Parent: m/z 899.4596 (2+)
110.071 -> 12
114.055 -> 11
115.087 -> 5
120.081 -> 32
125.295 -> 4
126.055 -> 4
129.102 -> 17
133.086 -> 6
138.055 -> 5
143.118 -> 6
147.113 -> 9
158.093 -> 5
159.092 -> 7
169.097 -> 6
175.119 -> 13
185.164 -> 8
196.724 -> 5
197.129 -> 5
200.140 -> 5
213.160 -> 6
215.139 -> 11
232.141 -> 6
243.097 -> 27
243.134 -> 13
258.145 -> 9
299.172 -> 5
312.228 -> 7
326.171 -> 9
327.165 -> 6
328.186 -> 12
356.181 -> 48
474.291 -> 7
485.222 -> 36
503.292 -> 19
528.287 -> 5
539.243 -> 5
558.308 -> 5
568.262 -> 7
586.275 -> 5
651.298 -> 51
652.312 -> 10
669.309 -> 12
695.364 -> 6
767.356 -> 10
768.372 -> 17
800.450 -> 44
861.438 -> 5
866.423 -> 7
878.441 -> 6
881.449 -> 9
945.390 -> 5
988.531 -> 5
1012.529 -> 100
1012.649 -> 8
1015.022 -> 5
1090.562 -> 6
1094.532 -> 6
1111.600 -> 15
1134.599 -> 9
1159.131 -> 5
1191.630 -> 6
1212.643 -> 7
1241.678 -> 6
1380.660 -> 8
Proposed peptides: {"(ac)-AEIETTVPDPTQIDVK": "high"}
Mods: acetylation on the N-terminus; Elemental formula: C78H128N18O30; Monoisotopic mass: 1796.9044 Da; Bonds covered: 10 of 15; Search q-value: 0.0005; Protein: Small ribosomal subunit protein uS7 domain-containing protein (LOC100803239, I1JFW6); Protein positions: 2-17; Precursor neutral mass: 1796.905 Da
Assigned peaks: {"147.113": "y1", "474.291": "y4", "800.450": "y7", "1012.529": "y9", "1111.600": "y10", "1212.643": "y11", "114.055": "b1", "243.097": "b2", "356.181": "b3", "485.222": "b4", "586.275": "b5", "129.102": "y1-H2O", "568.262": "b5-H2O", "669.309": "b6-H2O", "768.372": "b7-H2O", "328.186": "a3", "197.129": "internal-VP", "215.139": "internal-EI-CO", "243.134": "internal-EI", "327.165": "internal-PTQ", "539.243": "internal-PDPTQ"}

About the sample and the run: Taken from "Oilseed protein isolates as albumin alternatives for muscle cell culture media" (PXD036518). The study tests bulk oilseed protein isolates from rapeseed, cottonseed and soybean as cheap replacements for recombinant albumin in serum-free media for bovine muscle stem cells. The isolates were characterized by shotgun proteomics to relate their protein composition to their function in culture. The sample: organism: Glycine max; material: soybean protein isolate; extract: alkaline extraction, acid precipitation, soluble at pH 7.2, ultrafiltration 3 kDa. Protease for the digest: trypsin. Setup: Orbitrap Exploris 480, HCD.